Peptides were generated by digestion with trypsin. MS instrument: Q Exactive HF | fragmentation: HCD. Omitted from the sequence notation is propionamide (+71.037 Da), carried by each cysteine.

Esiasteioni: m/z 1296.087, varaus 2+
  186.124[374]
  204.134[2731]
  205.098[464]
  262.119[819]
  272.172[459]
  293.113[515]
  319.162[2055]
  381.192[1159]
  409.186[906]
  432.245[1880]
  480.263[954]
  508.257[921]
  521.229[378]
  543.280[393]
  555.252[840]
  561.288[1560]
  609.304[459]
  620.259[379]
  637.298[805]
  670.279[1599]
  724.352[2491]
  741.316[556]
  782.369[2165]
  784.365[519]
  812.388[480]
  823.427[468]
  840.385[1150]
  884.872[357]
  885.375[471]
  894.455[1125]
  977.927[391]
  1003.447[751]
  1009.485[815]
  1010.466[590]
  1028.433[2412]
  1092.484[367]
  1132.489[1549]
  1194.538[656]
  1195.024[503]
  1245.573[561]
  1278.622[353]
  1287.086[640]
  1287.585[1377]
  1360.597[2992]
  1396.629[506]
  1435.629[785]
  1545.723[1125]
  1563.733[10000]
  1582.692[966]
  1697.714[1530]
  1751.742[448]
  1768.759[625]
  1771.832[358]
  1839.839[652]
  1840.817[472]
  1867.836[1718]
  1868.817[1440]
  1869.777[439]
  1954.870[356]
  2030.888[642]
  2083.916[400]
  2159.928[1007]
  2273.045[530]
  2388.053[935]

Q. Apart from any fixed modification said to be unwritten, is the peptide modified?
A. None.

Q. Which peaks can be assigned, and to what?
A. y2 +GK = 204.134, y3 +D = 319.162, y4 +L = 432.245, y5 +E = 561.288, y6 +Y = 724.352, y7 +V = 823.427, y8 +A = 894.455, y9 +D = 1009.485, y14 = 1563.733, y14++ = 782.369, y17 +FED = 1954.870, y17++ = 977.927, y18 +E = 2083.916, b2 +GF = 205.098, b3 +G = 262.119, b4 +F = 409.186, b5 +V = 508.257, b6 +E = 637.298, b7 +F = 784.365, b9 +ED = 1028.433, b12 +PRD = 1396.629, b14 +AD = 1582.692, b15 +D = 1697.714, b16 +A = 1768.759, b16++ = 884.872, b17 +V = 1867.836, b18 +Y = 2030.888, b19 +E = 2159.928, b21 +LD = 2388.053, b21++ = 1194.538, y2-H2O = 186.124, y5-H2O = 543.280, y14-H2O = 1545.723, b16-NH3 = 1751.742, a4 = 381.192, a5 = 480.263, a6 = 609.304, p-H2O++ = 1287.086, p-NH3++ = 1287.585, int. YE = 293.113, int. YELD = 521.229, int. PRDAD = 555.252, int. PRDADD = 670.279, b16++ M+1 = 885.375

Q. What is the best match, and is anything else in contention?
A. GFGFVEFEDPRDADDAVYELDGK
ID confidence: confident, 99%

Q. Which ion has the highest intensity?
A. The annotation at m/z 1563.733 is y14, which stands for the last 14 residues (PRDADDAVYELDGK), charge 1+.

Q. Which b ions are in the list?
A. b2, b3, b4, b5, b6, b7, b9, b12, b14, b15, b16, b17, b18, b19 and b21.

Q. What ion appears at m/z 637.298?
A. The peak at m/z 637.298 is assigned to b6, which represents the first 6 residues (GFGFVE), charge 1+.